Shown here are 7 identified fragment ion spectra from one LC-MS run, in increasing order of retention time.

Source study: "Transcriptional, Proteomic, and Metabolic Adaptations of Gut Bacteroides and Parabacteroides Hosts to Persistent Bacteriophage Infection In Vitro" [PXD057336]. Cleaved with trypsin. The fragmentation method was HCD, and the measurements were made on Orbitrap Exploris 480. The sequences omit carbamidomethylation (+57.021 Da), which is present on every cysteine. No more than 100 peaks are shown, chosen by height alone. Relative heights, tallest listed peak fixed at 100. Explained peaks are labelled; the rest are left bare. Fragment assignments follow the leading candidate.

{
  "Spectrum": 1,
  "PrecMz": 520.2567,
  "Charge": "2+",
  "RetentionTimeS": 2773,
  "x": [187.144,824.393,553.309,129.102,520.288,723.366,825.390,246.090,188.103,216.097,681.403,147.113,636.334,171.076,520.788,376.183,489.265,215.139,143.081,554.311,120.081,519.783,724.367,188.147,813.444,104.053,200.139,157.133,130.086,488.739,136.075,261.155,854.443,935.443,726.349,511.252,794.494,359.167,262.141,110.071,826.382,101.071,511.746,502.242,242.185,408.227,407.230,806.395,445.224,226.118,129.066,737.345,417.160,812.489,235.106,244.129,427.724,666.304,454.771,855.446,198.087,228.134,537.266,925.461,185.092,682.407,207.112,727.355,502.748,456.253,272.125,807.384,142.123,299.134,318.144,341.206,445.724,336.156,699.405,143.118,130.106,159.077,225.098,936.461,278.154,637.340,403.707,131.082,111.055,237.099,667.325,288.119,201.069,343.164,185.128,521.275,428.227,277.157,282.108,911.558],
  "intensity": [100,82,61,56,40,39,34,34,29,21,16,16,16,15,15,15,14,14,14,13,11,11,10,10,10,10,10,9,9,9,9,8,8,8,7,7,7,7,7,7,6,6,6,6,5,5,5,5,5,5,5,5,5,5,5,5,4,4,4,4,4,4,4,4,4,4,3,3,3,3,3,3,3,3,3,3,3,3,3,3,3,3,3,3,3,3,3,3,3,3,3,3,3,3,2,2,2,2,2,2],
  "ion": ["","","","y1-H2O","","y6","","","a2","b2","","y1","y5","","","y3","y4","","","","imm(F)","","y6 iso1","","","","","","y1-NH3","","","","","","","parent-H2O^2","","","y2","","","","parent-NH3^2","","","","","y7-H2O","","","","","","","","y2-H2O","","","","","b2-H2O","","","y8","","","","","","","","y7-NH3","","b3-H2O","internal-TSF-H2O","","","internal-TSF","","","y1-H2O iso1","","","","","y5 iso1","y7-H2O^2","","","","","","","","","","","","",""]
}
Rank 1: NTTSFLNDK, high
Bond coverage: 8 of 8
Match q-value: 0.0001
Likely co-fragmented peptide: TISAEEFNK (2+), giving 215.139 b2; 261.155 y2; 408.227 y3; 537.266 y4; 666.304 y5; 737.345 y6

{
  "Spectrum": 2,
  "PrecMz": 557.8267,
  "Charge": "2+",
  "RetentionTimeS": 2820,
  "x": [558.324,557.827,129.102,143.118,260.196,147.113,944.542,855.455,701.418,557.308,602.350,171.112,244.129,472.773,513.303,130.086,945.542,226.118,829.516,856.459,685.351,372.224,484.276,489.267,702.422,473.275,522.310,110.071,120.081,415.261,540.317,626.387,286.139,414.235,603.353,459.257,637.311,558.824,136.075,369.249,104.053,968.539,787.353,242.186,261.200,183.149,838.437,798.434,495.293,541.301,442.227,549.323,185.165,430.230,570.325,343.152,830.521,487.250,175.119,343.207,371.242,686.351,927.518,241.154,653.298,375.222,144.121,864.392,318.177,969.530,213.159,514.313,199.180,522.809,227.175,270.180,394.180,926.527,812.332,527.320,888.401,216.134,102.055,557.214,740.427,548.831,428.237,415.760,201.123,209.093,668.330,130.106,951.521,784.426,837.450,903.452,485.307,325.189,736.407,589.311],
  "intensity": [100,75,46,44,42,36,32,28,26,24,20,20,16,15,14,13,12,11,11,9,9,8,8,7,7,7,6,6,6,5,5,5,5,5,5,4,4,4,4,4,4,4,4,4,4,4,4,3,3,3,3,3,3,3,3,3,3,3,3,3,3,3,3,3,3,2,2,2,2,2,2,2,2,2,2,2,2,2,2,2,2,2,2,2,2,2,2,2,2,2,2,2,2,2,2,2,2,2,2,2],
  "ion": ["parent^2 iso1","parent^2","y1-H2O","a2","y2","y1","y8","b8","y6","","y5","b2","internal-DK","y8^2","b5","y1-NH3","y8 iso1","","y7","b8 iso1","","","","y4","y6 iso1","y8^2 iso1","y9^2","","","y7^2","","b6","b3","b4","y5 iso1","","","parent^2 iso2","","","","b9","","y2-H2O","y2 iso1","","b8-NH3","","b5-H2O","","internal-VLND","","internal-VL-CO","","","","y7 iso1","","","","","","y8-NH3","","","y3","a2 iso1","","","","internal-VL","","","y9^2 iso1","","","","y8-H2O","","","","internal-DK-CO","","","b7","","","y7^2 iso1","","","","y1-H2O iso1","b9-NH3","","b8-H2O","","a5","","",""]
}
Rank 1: AVDKVLNDIK, high
Bond coverage: 9 of 9
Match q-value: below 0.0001

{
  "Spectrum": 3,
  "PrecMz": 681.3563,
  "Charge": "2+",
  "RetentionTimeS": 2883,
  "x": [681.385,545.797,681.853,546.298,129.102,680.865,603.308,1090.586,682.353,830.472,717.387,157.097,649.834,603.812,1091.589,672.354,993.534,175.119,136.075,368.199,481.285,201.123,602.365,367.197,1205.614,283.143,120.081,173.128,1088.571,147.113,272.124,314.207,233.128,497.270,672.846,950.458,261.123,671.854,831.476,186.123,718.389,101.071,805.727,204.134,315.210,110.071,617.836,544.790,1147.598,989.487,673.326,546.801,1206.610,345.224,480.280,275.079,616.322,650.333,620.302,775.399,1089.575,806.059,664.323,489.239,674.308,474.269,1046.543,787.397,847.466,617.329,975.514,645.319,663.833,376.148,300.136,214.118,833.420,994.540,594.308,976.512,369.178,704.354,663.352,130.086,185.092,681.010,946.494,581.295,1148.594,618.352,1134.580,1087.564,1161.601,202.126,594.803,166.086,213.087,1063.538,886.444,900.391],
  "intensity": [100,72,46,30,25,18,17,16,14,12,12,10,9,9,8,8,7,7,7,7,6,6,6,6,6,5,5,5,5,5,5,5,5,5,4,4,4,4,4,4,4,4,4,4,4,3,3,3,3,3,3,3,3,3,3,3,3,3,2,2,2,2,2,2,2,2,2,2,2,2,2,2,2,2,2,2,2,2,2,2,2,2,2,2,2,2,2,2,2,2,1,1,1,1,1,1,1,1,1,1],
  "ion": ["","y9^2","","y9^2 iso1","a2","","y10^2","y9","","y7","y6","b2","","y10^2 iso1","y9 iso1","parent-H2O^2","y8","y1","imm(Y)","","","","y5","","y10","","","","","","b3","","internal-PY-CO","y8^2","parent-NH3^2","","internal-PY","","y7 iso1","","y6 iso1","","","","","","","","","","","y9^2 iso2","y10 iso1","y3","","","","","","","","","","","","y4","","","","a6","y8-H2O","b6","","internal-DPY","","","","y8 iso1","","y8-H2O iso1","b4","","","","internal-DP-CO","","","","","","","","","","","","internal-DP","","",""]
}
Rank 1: GVDPYLDKEAVR, high
Bond coverage: 9 of 11
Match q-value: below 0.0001

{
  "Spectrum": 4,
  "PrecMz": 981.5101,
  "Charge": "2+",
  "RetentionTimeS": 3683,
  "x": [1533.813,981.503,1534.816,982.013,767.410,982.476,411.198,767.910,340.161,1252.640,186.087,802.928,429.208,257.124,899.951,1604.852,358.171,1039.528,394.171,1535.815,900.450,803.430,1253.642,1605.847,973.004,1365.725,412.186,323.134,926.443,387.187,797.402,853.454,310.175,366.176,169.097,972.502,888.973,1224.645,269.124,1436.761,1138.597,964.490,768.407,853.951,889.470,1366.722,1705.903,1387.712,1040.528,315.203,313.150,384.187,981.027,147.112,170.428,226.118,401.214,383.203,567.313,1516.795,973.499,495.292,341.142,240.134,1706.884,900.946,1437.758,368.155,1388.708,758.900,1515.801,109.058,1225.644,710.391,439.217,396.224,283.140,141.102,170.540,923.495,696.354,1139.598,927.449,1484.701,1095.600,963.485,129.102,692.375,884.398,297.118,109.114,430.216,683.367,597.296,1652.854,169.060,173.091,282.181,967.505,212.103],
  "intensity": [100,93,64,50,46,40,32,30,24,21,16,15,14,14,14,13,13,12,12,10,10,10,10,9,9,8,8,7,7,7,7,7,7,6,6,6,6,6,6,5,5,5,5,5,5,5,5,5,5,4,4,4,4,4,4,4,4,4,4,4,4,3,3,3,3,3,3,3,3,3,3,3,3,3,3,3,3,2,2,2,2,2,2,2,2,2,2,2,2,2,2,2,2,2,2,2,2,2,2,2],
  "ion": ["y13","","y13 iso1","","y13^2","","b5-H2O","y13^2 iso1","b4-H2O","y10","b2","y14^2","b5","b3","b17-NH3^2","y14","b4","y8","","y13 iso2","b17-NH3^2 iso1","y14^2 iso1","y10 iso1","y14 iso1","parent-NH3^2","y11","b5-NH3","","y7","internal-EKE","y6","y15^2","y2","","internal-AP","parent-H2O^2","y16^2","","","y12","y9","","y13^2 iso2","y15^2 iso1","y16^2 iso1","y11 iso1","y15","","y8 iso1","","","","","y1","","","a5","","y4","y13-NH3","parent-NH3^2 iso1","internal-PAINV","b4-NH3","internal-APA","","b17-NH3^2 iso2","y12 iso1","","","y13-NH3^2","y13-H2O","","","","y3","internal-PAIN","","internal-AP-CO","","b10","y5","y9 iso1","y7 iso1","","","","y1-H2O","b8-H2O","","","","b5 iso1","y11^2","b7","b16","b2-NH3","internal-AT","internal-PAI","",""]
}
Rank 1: ANATAPAINVLETEKEYK, high
Bond coverage: 16 of 17
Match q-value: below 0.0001

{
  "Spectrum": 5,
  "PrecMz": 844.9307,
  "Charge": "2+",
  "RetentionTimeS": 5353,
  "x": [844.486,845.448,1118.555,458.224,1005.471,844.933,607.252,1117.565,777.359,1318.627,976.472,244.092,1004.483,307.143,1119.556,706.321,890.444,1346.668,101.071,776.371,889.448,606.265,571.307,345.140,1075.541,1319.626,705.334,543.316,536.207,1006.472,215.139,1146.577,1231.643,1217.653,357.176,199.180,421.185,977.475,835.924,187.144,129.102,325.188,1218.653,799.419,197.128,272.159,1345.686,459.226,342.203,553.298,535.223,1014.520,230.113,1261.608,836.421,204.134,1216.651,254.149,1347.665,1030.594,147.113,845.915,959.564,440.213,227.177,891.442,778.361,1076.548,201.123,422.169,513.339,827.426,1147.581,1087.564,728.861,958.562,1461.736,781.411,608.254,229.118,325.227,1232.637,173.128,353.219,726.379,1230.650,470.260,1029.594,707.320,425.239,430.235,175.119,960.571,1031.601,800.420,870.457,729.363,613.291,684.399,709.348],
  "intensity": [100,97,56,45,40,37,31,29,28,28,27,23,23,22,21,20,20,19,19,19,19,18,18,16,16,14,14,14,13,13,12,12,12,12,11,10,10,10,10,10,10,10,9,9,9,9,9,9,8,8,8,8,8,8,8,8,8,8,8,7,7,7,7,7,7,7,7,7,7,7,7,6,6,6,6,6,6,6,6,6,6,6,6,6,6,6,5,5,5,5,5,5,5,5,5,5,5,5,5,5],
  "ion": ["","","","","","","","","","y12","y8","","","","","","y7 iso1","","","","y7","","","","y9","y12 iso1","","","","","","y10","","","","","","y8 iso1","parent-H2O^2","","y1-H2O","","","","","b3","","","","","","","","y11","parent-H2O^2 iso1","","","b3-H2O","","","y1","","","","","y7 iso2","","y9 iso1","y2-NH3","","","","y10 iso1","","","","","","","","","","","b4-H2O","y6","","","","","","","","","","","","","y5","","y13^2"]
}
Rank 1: IGTVGDAVSYIEEHAK, high
Bond coverage: 10 of 15
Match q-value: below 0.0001
Likely co-fragmented peptide: LTQDILDLAVANNCK (2+), giving 215.139 b2; 307.143 y2; 421.185 y3; 458.224 b4; 571.307 b5; 606.265 y5; 705.334 y6; 776.371 y7; 799.419 b7; 1004.483 y9; 1117.565 y10; 1230.650 y11

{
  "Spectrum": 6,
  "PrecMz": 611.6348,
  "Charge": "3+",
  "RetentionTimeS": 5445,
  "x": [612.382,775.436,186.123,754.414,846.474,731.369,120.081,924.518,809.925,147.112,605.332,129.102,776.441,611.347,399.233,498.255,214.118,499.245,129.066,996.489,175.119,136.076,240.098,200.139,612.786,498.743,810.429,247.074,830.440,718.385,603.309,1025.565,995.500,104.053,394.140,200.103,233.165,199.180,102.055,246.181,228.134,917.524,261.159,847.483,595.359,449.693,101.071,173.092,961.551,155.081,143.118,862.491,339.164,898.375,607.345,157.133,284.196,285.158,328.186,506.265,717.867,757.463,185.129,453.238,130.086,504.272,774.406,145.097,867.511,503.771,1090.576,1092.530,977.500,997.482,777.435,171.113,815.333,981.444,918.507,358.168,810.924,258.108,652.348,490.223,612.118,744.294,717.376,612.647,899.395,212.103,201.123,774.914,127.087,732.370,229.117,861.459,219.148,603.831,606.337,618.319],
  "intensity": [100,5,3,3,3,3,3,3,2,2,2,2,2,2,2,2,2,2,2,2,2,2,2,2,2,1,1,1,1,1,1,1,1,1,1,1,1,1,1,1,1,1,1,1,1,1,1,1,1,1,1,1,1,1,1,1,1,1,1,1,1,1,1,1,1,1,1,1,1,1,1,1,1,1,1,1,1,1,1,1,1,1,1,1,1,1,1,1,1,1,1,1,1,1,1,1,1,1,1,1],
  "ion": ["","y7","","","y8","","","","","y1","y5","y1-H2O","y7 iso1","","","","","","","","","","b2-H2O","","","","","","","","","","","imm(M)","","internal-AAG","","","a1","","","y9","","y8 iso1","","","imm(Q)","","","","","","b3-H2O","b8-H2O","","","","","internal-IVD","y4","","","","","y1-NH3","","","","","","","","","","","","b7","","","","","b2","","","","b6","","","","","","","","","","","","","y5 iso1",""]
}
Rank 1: EQVEEEATAAGIVDMIK, high
Bond coverage: 9 of 16
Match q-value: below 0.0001

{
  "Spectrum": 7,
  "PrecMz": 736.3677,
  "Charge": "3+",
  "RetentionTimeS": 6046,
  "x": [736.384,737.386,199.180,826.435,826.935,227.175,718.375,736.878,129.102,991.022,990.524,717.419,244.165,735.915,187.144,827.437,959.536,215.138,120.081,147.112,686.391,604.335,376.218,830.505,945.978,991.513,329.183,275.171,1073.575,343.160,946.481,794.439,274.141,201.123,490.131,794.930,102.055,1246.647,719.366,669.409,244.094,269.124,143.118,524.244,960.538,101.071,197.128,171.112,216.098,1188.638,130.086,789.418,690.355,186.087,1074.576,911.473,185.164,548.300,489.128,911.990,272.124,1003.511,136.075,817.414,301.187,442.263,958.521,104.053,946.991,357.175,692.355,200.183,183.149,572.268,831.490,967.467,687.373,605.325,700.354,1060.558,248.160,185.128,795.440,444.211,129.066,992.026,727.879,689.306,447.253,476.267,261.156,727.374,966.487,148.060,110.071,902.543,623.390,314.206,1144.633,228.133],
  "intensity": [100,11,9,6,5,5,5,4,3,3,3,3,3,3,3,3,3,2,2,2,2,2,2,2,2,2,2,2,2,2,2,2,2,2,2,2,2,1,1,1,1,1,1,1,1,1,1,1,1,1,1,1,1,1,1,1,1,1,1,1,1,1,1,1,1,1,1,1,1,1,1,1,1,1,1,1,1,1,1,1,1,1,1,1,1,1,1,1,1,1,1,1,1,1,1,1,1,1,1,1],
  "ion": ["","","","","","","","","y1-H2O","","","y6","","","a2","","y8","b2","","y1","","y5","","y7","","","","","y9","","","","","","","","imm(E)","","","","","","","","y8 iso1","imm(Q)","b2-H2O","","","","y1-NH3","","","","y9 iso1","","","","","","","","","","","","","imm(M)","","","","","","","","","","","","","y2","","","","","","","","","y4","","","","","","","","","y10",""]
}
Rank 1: TLAM[+15.9949]QTATDNANELIQDLTK, high
Bond coverage: 10 of 19
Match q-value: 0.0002
Protein: ATP synthase gamma chain (atpG, A0A6N2U4B6)